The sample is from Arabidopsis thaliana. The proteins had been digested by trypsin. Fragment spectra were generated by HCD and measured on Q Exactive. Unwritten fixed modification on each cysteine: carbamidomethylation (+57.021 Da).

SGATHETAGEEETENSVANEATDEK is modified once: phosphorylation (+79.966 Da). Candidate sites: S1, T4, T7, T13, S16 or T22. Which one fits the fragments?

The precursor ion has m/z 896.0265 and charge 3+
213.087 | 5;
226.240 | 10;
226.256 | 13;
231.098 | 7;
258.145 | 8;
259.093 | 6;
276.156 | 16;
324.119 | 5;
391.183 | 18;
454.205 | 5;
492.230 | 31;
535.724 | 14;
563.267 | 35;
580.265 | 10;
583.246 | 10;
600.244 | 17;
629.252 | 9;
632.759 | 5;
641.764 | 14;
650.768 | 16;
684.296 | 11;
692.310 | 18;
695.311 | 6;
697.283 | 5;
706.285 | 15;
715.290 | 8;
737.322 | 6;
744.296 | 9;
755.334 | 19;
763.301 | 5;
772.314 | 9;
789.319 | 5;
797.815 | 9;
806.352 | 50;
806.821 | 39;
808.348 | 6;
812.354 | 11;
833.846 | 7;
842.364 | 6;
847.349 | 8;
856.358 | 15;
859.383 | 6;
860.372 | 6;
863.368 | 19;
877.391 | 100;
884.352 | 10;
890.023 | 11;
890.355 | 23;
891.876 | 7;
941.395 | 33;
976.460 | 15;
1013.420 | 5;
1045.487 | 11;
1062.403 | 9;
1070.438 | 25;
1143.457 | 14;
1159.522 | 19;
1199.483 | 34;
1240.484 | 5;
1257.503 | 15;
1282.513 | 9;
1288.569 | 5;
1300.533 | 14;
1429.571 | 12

Assigned site S16: SGATHETAGEEETENS[+79.9663]VANEATDEK. Placement on S16 fits b13²⁺ at 650.768, y11 at 1257.503 and b13 at 1300.533; placement on T13 does not. What is seen for y5 at 563.267, y7 at 806.352 and y8 at 877.391 fits S16 and does not fit T22. Looking at b10 at 941.395, b11 at 1070.438 and b12 at 1199.483, the match is with S16, not with T7.

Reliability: firm
Peaks accounted for: y8 at 877.391; y7 at 806.352; b16-H3PO4²⁺ at 806.821; y5 at 563.267; b12 at 1199.483; b10 at 941.395; y4 at 492.230; b11 at 1070.438; prec-NH3³⁺ at 890.355; prec-H3PO4³⁺ at 863.368; y11-H3PO4 at 1159.522; b8 at 755.334; y6 at 692.310; y3 at 391.183; b12²⁺ at 600.244; y2 at 276.156; b13²⁺ at 650.768; y11 at 1257.503; y9 at 976.460; b17-H3PO4²⁺ at 856.358; b14-H2O²⁺ at 706.285; b13 at 1300.533; b13-H2O²⁺ at 641.764; b11²⁺ at 535.724; y10 at 1143.457; b14 at 1429.571; y10-H3PO4 at 1045.487; b7 at 684.296; prec-H2O³⁺ at 890.023; b9 at 812.354; b6 at 583.246; y11-H3PO4²⁺ at 580.265; y13²⁺ at 744.296; b20²⁺ at 1062.403; b15²⁺ at 772.314; y11²⁺ at 629.252; b13-H2O at 1282.513; y2-H2O at 258.145; b14²⁺ at 715.290; int(ET) at 231.098; b18-H3PO4²⁺ at 891.876; int(EE) at 259.093; b8-H2O at 737.322; y8-H2O at 859.383; y13-H3PO4²⁺ at 695.311; b5 at 454.205; b15-H2O²⁺ at 763.301; int(ET-H2O) at 213.087; b20-H3PO4²⁺ at 1013.420; y7-NH3 at 789.319; y11-NH3 at 1240.484; y12-H3PO4 at 1288.569